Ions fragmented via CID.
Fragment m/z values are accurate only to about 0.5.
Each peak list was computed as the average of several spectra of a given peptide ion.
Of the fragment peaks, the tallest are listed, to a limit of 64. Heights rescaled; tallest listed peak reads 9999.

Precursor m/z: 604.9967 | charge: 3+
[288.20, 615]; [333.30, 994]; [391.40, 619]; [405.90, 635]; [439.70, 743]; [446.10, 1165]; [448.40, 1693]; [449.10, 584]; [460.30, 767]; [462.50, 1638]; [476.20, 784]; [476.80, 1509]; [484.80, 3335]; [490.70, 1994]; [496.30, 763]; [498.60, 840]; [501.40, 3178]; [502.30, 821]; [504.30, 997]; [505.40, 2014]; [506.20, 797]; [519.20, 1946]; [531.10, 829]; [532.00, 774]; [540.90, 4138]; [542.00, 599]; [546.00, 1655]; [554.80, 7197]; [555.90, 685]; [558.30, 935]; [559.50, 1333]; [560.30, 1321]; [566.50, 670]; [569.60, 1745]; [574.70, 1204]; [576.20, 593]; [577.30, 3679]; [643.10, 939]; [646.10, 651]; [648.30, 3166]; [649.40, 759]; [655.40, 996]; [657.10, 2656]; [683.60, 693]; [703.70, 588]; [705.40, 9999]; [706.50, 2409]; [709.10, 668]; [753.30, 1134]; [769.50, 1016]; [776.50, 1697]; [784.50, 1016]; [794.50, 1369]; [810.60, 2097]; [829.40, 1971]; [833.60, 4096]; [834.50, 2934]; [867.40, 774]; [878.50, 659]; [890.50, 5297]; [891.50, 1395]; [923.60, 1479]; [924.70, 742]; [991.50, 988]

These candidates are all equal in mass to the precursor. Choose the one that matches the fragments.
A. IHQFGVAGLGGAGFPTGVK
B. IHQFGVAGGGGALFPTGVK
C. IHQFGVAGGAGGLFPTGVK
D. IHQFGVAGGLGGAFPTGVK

IHQFGVAGLGGAGFPTGVK (A).

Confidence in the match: 99%
Fragment ions:
- y5, 501.40
- y6, 648.30
- y8, 776.50
- y9, 833.60
- y10, 890.50
- y10^2, 446.10
- y12^2, 531.10
- b7, 753.30
- b8, 810.60
- b8^2, 405.90
- b9, 923.60
- b9^2, 462.50
- b10^2, 490.70
- b12^2, 554.80
- b14^2, 657.10
- b17^2, 784.50
- y16-H2O^2, 709.10
- b12-H2O^2, 546.00
- y7 or b15^2, 705.40
- y6 13C, 649.40
- y10 13C, 891.50
- b9 13C, 924.70